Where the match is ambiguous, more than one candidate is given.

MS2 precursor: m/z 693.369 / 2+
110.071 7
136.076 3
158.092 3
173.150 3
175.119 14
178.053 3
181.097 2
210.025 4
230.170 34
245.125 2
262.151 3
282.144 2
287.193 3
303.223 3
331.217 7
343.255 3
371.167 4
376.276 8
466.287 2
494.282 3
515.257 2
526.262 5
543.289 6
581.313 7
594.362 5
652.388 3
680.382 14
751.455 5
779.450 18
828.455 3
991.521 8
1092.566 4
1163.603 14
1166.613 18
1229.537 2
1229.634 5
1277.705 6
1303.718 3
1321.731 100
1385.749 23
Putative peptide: [+229.1629]-TYSVVPM[+15.9949]TSR
Probability: 99%
PTMs: a TMT 6/10/11-plex tag on the N-terminus and oxidation on M7
Elemental formula: C57[13C]4H101N14[15N]O19S
Calculated mass: 1384.7223 Da
Matched intensity: 38%
Protein: DNA-dependent protein kinase catalytic subunit (PRKDC, P78527)
Location: 3790-3799
Species: Homo sapiens
Order not fixed by the main ion series: P6-T8
Ions assigned: 175.119 y1; 262.151 y2; 331.217 b1; 494.282 b2; 581.313 b3; 680.382 b4; 779.450 b5; 158.092 y1-NH3; 245.125 y2-NH3; 543.289 y5-CH4SO; 828.455 y8-CH4SO; 991.521 y9-CH4SO; 303.223 a1; 466.287 a2; 652.388 a4; 751.455 a5; 136.076 imm(Y); 230.170 cleaved tag

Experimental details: The sample is from Homo sapiens. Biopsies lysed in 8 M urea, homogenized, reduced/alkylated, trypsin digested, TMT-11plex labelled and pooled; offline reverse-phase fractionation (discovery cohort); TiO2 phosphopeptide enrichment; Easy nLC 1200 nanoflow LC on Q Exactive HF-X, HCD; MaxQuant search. Recorded for this sample: material: esophageal biopsy; multiplexed: Barrett's esophagus, paired adjacent normal and non-Barrett's control biopsies. The proteins underwent trypsin digestion. MS instrument: Q Exactive HF-X. Where isotope peaks gave a fragment's charge, it was converted to its singly charged m/z.